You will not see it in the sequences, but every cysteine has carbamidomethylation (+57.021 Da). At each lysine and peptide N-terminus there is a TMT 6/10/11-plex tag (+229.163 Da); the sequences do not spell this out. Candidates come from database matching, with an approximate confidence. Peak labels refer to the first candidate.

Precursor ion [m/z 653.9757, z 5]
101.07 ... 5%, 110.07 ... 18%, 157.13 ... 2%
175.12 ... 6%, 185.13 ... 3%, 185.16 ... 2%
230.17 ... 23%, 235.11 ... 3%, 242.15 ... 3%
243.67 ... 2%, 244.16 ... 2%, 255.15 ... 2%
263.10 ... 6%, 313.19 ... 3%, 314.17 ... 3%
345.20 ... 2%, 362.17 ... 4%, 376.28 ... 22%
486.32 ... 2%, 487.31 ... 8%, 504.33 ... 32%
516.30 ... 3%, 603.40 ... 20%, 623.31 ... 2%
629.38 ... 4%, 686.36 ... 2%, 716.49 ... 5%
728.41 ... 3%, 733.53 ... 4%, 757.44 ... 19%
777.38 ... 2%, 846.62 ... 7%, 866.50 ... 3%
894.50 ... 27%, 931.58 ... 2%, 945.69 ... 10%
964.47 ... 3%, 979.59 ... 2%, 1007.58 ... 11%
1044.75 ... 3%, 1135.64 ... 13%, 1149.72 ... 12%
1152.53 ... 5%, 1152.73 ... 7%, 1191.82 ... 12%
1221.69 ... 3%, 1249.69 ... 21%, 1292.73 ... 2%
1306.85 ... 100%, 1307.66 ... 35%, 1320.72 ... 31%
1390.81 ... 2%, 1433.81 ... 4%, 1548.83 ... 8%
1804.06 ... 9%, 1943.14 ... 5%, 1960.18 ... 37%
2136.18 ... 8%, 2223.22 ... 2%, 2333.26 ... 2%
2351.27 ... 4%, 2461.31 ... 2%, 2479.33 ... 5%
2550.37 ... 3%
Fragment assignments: 376.28 is y1 +K, 504.33 is y2 +Q, 603.40 is y3 +V, 716.49 is y4 +L, 516.30 is b3 +QAS, 629.38 is b4 +I, 757.44 is b5 +Q, 894.50 is b6 +H, 1007.58 is b7 +I, 1135.64 is b8 +Q, 1249.69 is b9 +N, 1320.72 is b10 +A, 1433.81 is b11 +I, 1548.83 is b12 +D, 2136.18 is b15 +TEK, 2223.22 is b16 +S, 2351.27 is b17 +Q, 2479.33 is b18 +Q, 2550.37 is b19 +A, 486.32 is y2-H2O, 487.31 is y2-NH3, 244.16 is y2-NH3++, 2333.26 is b17-H2O, 2461.31 is b18-H2O, 866.50 is a6, 979.59 is a7, 1221.69 is a9, 1292.73 is a10, 157.13 is int. AI-CO, 185.13 is int. AI, 242.15 is int. IQ, 313.19 is int. QAL, 101.07 is Imm-Q, 110.07 is Imm-H, 230.17 is cleaved tag
Best candidate: QASIQHIQNAIDTEKSQQALVQK
Reliability: 0.99
Modifications: only the fixed ones | Formula: C133[13C]12H244N37[15N]3O44 | Precursor mass error: +0.7 ppm | Intensity explained: 53% | Backbone bonds with an ion: 18 of 22 | From protein: ATP synthase peripheral stalk subunit b, mitochondrial (ATP5PB, P24539) | Protein positions: 140-162 | Species: Homo sapiens

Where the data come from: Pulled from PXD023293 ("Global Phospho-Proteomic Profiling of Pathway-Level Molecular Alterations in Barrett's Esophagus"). Derived from Homo sapiens. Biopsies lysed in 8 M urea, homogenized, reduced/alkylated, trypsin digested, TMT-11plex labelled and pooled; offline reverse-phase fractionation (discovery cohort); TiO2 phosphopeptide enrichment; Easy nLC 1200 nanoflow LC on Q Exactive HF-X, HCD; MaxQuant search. Recorded for this sample: material: esophageal biopsy; multiplexed: Barrett's esophagus, paired adjacent normal and non-Barrett's control biopsies. Protein cleavage by trypsin. Run on Q Exactive HF-X. Peaks come from MaxQuant's processed lists, in which most multiply charged fragments are given as 1+.